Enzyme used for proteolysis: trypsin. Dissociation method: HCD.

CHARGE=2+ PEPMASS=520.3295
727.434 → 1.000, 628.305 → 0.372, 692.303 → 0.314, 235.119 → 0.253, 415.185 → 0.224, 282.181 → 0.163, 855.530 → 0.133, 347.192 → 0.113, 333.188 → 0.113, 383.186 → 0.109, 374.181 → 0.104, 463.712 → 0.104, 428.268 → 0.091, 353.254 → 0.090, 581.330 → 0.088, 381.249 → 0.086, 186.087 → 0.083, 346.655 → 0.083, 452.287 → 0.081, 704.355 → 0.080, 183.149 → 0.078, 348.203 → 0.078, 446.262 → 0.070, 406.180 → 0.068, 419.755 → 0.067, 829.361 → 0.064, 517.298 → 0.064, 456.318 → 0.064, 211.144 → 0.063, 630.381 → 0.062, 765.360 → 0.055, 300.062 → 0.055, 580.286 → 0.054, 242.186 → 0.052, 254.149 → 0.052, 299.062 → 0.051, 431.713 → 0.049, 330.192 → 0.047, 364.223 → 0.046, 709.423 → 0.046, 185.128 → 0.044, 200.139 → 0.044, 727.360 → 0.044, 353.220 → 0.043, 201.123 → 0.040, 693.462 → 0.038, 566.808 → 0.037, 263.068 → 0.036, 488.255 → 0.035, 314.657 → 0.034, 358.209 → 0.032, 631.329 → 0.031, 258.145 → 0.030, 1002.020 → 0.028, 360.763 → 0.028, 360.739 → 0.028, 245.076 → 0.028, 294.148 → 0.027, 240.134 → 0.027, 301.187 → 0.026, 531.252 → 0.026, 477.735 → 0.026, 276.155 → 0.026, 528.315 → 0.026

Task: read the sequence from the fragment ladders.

Precursor (2+) at m/z 520.3295: neutral mass 1038.644 Da.

y ladder, starting at 19.018 for water plus a proton, read from the C-terminus:
y2 276.155: +257.137 = a gap, perhaps E + K, or R + T
y3 347.192: +71.037 = A
y4 446.262: +99.070 = V
y5 517.298: +71.036 = A
y6 630.381: +113.083 = L/I
y7 727.434: +97.053 = P
y8 855.530: +128.096 = K
Mass difference, last y ion to MH+: 184.12 = a gap, perhaps A + L/I

Start at 1.007 (a proton) and follow the b series from the N-terminus:
b2 185.128: +184.121 = a gap, perhaps A + L/I
b? 693.462: +508.334 = a stretch that the mass alone does not identify
Spacing between the final b ion and MH+ minus water: 328.18 = a stretch that the mass alone does not identify

Together the steps give [gap 184.121]KPLAVA[gap 257.137], with each open stretch written as its mass. L stands for leucine or isoleucine, which have the same mass.

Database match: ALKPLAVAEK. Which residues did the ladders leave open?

- AL: calculated 184.121, observed 184.121
- EK: calculated 257.138, observed 257.137
The peptide's calculated mass is 1038.644 Da.

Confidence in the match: 0.99
Assigned peaks:
y7 727.434
int PLA 282.181
y8 855.530
y3 347.192
y8^2+ 428.268
int PLAVAE 581.330
int PLAV 381.249
int PLAVA 452.287
y4 446.262
y8-NH3^2+ 419.755
y5 517.298
y6 630.381
y7^2+ 364.223
y7-H2O 709.423
b2 185.128
b7 693.462
y2-H2O 258.145
y2 276.155